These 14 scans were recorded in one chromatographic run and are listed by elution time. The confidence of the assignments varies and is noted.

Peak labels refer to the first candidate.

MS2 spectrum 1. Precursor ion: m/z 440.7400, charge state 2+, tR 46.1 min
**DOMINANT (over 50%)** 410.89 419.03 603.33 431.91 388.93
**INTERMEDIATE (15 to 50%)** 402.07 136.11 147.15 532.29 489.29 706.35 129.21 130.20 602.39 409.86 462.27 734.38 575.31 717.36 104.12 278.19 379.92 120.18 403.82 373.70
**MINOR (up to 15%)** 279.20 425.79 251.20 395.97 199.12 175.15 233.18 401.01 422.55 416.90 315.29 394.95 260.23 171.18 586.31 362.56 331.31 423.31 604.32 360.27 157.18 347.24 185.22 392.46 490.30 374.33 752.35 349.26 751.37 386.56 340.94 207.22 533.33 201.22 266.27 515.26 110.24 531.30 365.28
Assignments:
147.15 → y1 +K
278.19 → y2 +M
349.26 → y3 +A
462.27 → y4 +I
532.29 → b4
603.33 → b5 +A
734.38 → b6 +M
260.23 → y2-H2O
515.26 → b4-NH3
586.31 → b5-NH3
717.36 → b6-NH3
129.21 → a1
575.31 → a5
431.91 → prec-H2O++
104.12 → imm(M)
120.18 → imm(F)
533.33 → b4 M+1
604.32 → b5 M+1
Best match: RFDIAMK (0.99)
Backbone bonds with an ion: 4 of 6
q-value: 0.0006
Residues whose order the peaks leave open: R1-D3

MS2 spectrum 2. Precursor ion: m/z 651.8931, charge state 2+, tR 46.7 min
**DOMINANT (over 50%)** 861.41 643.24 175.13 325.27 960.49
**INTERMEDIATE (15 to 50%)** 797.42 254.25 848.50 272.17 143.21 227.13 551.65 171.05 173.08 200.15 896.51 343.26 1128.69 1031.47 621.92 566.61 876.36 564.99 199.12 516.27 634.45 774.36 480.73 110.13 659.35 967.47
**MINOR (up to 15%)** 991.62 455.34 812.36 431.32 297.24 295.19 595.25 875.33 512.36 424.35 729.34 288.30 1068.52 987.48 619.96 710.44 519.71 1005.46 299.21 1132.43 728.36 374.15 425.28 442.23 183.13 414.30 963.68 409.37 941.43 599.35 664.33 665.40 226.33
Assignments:
175.13 → y1 +R
848.50 → y8
200.15 → b2 +AQ
299.21 → b3 +V
455.34 → b4 +R
991.62 → b10
1128.69 → b11 +H
295.19 → y2-NH3
183.13 → b2-NH3
643.24 → prec-H2O++
110.13 → imm(H)
Best match: AQVRPLAVGVHR (0.99)
Backbone bonds with an ion: 5 of 11
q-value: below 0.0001
Residues whose order the peaks leave open: A1-Q2, P5-V10

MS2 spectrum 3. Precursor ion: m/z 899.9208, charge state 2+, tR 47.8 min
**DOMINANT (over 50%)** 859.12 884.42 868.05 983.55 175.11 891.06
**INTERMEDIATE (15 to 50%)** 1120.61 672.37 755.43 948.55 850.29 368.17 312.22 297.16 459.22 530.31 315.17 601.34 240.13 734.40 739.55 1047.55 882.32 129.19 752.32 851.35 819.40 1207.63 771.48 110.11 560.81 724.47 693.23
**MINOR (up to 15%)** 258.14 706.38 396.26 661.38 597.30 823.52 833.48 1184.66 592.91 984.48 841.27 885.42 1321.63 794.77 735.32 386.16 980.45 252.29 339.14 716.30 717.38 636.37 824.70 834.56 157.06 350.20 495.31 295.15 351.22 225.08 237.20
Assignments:
175.11 → y1 +R
312.22 → y2 +H
459.22 → y3 +F
530.31 → y4 +A
601.34 → y5 +A
672.37 → y6 +A
819.40 → y7 +M[Oxidation]
948.55 → y8 +E
1047.55 → y9 +V
1184.66 → y10 +H
592.91 → y10++
636.37 → y11++ +S
771.48 → y14++ +GVN
258.14 → b2 +EQ
315.17 → b3 +G
752.32 → b7
980.45 → b9 +VE
157.06 → y1-H2O
295.15 → y2-NH3
240.13 → b2-H2O
297.16 → b3-H2O
396.26 → b4-H2O
597.30 → b6-H2O
734.40 → b7-H2O
833.48 → b8-H2O
386.16 → a4
891.06 → prec-H2O++
110.11 → imm(H)
834.56 → b8-H2O M+1
Best match: EQGVNSHVEM[Oxidation]AAAFHR (0.99)
Backbone bonds with an ion: 13 of 15
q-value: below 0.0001
Residues whose order the peaks leave open: E1-Q2, V4-N5

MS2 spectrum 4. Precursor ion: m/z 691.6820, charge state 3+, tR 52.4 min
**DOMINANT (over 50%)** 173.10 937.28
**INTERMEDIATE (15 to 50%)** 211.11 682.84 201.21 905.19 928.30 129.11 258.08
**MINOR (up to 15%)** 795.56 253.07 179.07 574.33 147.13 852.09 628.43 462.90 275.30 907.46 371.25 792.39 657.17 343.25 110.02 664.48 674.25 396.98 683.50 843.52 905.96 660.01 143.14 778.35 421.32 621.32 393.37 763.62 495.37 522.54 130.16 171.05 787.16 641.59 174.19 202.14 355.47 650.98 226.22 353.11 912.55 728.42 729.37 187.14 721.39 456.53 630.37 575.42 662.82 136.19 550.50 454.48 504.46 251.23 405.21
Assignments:
147.13 → y1 +K
275.30 → y2 +K
574.33 → y5 +GEI
721.39 → y6 +M[Oxidation]
792.39 → y7 +A
907.46 → y8 +D
795.56 → y14++
852.09 → y15++ +I
937.28 → y17++ +GL
201.21 → b2 +SI
258.08 → b3 +G
371.25 → b4 +L
621.32 → b6 +IH
129.11 → y1-H2O
173.10 → a2
343.25 → a4
110.02 → imm(H)
575.42 → y5 M+1
Best match: SIGLIHQDNSTDAM[Oxidation]GEIKK (0.99)
Backbone bonds with an ion: 11 of 18
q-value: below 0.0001
Residues whose order the peaks leave open: S1-I2, Q7-T11, G15-I17

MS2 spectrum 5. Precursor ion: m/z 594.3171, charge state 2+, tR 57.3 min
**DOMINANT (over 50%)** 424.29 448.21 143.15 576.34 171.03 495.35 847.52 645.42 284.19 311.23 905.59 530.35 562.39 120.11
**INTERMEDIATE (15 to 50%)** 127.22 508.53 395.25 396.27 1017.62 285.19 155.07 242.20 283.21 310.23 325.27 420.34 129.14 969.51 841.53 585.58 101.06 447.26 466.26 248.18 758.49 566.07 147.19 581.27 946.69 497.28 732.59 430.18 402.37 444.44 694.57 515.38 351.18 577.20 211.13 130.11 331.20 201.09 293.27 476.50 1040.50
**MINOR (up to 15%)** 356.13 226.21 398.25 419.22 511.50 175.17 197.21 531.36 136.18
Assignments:
147.19 → y1 +K
248.18 → y2 +T
395.25 → y3 +M[Oxidation]
645.42 → y5 +HI
758.49 → y6 +L
905.59 → y7 +F
566.07 → y9++ +PQ
155.07 → b2 +GP
283.21 → b3 +Q
430.18 → b4 +F
129.14 → y1-H2O
444.44 → y7-H2O++
127.22 → a2
402.37 → a4
515.38 → a5
585.58 → prec-H2O++
120.11 → imm(F)
Best match: GPQFLHIM[Oxidation]TK (0.99)
Backbone bonds with an ion: 8 of 9
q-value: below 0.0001
Residues whose order the peaks leave open: H6-I7

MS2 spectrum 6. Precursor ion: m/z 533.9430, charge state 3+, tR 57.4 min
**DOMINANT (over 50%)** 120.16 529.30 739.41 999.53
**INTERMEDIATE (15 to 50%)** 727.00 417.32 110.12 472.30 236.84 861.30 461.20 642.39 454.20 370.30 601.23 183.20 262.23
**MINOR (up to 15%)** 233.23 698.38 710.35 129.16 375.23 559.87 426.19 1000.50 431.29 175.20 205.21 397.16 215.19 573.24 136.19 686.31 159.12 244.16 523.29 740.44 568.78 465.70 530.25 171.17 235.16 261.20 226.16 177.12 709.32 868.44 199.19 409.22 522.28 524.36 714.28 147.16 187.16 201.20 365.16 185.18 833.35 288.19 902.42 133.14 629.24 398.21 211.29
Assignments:
175.20 → y1 +R
262.23 → y2 +S
375.23 → y3 +L
472.30 → y4 +P
236.84 → y4++
529.30 → y5 +G
642.39 → y6 +L
739.41 → y7 +P
370.30 → y7++
902.42 → y8 +Y
999.53 → y9 +P
568.78 → y10++ +H
727.00 → y13++ +GC[Carbamidomethyl]V
205.21 → b2 +FG
365.16 → b3 +C[Carbamidomethyl]
601.23 → b5 +VH
861.30 → b7 +PY
431.29 → b7++
244.16 → y2-H2O
187.16 → b2-H2O
177.12 → a2
573.24 → a5
698.38 → b6 or y12++
110.12 → imm(H)
120.16 → imm(F)
136.19 → imm(Y)
530.25 → y5 M+1
740.44 → y7 M+1
1000.50 → y9 M+1
Best match: FGC[Carbamidomethyl]VHPYPLGPLSR (0.99)
Backbone bonds with an ion: 13 of 13
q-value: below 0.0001
Residues whose order the peaks leave open: none

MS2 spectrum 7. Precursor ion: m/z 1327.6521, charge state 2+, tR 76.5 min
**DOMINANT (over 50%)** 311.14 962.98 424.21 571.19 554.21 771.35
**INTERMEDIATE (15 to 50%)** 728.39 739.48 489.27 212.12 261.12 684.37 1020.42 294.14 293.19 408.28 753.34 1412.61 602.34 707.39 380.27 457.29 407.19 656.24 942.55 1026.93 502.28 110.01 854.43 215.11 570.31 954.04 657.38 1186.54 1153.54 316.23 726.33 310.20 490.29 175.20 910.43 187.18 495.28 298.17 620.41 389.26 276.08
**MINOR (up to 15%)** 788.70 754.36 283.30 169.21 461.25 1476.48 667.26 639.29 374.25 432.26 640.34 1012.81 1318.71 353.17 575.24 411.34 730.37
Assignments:
175.20 → y1 +R
276.08 → y2 +T
389.26 → y3 +L
502.28 → y4 +L
728.39 → y6 +PE
942.55 → y18++
212.12 → b2 +NP
311.14 → b3 +V
424.21 → b4 +L
571.19 → b5 +M[Oxidation]
684.37 → b6 +L
771.35 → b7 +S
293.19 → b3-H2O
294.14 → b3-NH3
407.19 → b4-NH3
554.21 → b5-NH3
667.26 → b6-NH3
753.34 → b7-H2O
656.24 → a6
1318.71 → prec-H2O++
Best match: NPVLM[Oxidation]LSPGPGVPSEAGC[Carbamidomethyl]M[Oxidation]PELLTR (0.99)
Backbone bonds with an ion: 11 of 24
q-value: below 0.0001
Residues whose order the peaks leave open: N1-P2, P8-M19, P20-E21

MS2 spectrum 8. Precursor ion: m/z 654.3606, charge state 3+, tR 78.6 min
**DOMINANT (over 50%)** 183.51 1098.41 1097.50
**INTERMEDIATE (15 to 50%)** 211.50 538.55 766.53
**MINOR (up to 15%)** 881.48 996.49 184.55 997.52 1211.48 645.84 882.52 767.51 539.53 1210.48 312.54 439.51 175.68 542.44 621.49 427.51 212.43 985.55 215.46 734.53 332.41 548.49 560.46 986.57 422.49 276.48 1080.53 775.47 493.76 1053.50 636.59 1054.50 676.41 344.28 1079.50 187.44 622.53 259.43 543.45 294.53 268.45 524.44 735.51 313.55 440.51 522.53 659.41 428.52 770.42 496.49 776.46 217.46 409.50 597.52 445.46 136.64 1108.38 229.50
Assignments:
676.41 → y7
775.47 → y8 +V
985.55 → y10 +PI
621.49 → b6
734.53 → b7 +I
1097.50 → y11-NH3
1210.48 → y12-NH3
622.53 → b6 M+1
735.51 → b7 M+1
776.46 → y8 M+1
986.57 → y10 M+1
Best match: HEIAAVILEPIVQGAGGMR (0.90)
Backbone bonds with an ion: 5 of 18
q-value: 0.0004
Residues whose order the peaks leave open: H1-V6, L8-E9, P10-I11, Q13-R19

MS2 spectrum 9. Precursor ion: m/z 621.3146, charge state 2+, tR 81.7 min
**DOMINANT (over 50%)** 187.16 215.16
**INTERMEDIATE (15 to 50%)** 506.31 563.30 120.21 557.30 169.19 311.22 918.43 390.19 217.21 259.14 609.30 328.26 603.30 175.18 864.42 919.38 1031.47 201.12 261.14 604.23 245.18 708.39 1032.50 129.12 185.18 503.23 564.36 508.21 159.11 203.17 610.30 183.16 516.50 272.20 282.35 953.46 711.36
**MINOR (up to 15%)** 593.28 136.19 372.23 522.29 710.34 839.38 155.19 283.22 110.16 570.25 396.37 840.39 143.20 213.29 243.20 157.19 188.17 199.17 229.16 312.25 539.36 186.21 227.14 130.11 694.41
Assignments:
175.18 → y1 +R
522.29 → y4 +SFL
708.39 → y5 +W
864.42 → y7 +GV
506.31 → y8++ +M[Oxidation]
157.19 → y1-H2O
203.17 → a2
120.21 → imm(F)
159.11 → imm(W)
Best match: VMM[Oxidation]GVWSFLR (0.85)
Backbone bonds with an ion: 5 of 9
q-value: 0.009
Residues whose order the peaks leave open: V1-M2, G4-V5, S7-L9

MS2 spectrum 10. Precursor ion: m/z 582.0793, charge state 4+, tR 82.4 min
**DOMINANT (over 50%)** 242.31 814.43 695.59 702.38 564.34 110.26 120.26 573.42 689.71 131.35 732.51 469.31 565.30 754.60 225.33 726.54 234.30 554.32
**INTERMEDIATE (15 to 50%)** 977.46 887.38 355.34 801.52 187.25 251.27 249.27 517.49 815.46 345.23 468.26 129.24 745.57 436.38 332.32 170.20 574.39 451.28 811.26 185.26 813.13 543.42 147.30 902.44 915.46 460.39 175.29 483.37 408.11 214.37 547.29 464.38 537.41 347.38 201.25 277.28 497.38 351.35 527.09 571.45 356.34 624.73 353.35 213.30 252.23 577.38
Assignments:
147.30 → y1 +K
234.30 → y2 +S
347.38 → y3 +L
460.39 → y4 +I
814.43 → y7 +PEQ
408.11 → y7++
915.46 → y8 +T
527.09 → y9++ +H
754.60 → y14++
811.26 → y15++ +L
242.31 → b2 +LQ
355.34 → b3 +L
353.35 → b6++ +VNH
537.41 → b15+++
129.24 → y1-H2O
571.45 → y5-NH3
214.37 → a2
110.26 → imm(H)
815.46 → y7 M+1
Best match: LQLVNHLGIDLGHTPEQILSK (0.99)
Backbone bonds with an ion: 12 of 20
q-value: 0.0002
Residues whose order the peaks leave open: L1-Q2, V4-H6, G8-G12, E16-Q17

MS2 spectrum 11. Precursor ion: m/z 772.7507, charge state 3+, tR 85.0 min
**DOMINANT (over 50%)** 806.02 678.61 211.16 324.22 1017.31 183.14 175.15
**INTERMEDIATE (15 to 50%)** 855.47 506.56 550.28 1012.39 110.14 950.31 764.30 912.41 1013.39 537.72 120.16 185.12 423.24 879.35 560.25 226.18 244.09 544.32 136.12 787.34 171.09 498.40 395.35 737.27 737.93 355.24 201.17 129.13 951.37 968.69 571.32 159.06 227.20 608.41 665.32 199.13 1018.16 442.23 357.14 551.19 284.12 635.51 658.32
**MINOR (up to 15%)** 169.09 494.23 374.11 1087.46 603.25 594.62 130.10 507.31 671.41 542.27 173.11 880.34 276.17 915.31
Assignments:
175.15 → y1 +R
550.28 → y4 +IFD
665.32 → y5 +D
764.30 → y6 +V
879.35 → y7 +D
950.31 → y8 +A
1087.46 → y9 +H
544.32 → y9++
594.62 → y10++ +T
737.27 → y13++ +GEV
806.02 → y14++ +H
855.47 → y15++ +V
912.41 → y16++ +L
968.69 → y17++ +L
1017.31 → y18++ +P
678.61 → y18+++
171.09 → b2 +LG
284.12 → b3 +I
494.23 → b5 +PL
110.14 → imm(H)
120.16 → imm(F)
551.19 → y4 M+1
880.34 → y7 M+1
951.37 → y8 M+1
Best match: LGIPLLVHGEVTHADVDIFDR (0.99)
Backbone bonds with an ion: 15 of 20
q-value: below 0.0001
Residues whose order the peaks leave open: L1-G2, G9-V11, I18-D20

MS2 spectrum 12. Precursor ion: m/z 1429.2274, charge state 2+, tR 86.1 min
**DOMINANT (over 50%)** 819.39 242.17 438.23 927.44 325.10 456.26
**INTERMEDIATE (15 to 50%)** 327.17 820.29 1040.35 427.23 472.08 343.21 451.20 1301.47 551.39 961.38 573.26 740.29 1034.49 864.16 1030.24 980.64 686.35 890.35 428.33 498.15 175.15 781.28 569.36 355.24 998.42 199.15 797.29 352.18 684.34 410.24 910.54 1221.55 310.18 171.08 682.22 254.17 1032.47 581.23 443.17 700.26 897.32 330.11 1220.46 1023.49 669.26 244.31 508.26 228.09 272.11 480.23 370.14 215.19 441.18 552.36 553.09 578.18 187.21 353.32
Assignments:
175.15 → y2 +VG
171.08 → b2 +IG
242.17 → b3 +A
355.24 → b4 +I
456.26 → b5 +T
569.36 → b6 +L
684.34 → b7 +D
927.44 → b9 +EN
1040.35 → b10 +L
686.35 → y7-H2O
438.23 → b5-H2O
551.39 → b6-H2O
910.54 → b9-NH3
1023.49 → b10-NH3
327.17 → a4
Best match: IGAITLDENLAPGEYRPLTEEEIASVG (0.90)
Backbone bonds with an ion: 9 of 26
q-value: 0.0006
Residues whose order the peaks leave open: I1-G2, E8-N9, A11-S25, V26-G27

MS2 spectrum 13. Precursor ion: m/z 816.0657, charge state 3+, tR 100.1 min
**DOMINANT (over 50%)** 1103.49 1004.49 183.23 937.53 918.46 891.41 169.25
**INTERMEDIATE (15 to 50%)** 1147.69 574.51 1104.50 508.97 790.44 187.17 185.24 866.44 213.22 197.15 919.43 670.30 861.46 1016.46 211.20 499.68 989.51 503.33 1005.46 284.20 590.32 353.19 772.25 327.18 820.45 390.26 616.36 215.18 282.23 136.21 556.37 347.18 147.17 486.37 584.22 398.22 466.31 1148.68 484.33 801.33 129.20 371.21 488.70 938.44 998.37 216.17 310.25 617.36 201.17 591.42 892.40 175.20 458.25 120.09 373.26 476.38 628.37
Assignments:
147.17 → y1 +K
347.18 → y3 +AE
476.38 → y4 +E
590.32 → y5 +N
790.44 → y7 +SL
861.46 → y8 +A
918.46 → y9 +G
989.51 → y10 +A
1103.49 → y11 +N
213.22 → b2 +DP
284.20 → b3 +A
371.21 → b4 +S
484.33 → b5 +L
670.30 → b7 +DA
801.33 → b8 +M
1016.46 → b10 +NT
129.20 → y1-H2O
353.19 → b4-H2O
466.31 → b5-H2O
998.37 → b10-H2O
185.24 → a2
458.25 → y4-H2O or b9++
919.43 → y9 M+1
1104.50 → y11 M+1
Best match: DPASLDAMNTLLTNAGASLNEAEK (0.99)
Backbone bonds with an ion: 16 of 23
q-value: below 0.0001
Residues whose order the peaks leave open: D1-P2, D6-A7, N9-T10, L11-T13, S18-L19, A22-E23

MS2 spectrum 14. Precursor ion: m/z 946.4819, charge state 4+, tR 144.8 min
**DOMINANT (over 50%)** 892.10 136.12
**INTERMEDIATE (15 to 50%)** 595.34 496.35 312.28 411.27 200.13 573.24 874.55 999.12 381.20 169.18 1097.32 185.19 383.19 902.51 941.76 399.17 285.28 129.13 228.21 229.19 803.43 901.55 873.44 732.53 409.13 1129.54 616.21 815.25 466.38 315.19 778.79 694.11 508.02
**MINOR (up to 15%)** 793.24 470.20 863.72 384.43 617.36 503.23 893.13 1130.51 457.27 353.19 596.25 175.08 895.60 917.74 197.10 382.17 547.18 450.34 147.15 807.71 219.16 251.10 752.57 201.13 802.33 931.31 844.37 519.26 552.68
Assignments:
147.15 → y1 +K
496.35 → y4 +GYE
595.34 → y5 +V
457.27 → b4
815.25 → b16++
129.13 → y1-H2O or b2++
136.12 → imm(Y)
596.25 → y5 M+1
Best match: QQEALGMVETKGLTAAIEAADAMVKSANVM[Oxidation]LVGYEK (0.35) / QQEALGMVETKGLTAAIEAADAM[Oxidation]VKSANVMLVGYEK (0.15) / QQEALGM[Oxidation]VETKGLTAAIEAADAMVKSANVMLVGYEK (0.10)
The doubt is over which residue is modified.

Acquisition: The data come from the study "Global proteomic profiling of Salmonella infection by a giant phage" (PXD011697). The sample was obtained from Salmonella phage SPN3US. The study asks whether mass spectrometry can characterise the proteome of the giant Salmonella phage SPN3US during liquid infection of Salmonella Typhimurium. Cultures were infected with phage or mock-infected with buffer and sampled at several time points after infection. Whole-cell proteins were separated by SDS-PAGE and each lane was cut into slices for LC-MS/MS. Sample details: material: cells; medium: M9CA medium with glucose. Digested with trypsin. The instrument was Orbitrap Fusion Lumos. The fragment scans are low resolution (about ±0.5 m/z).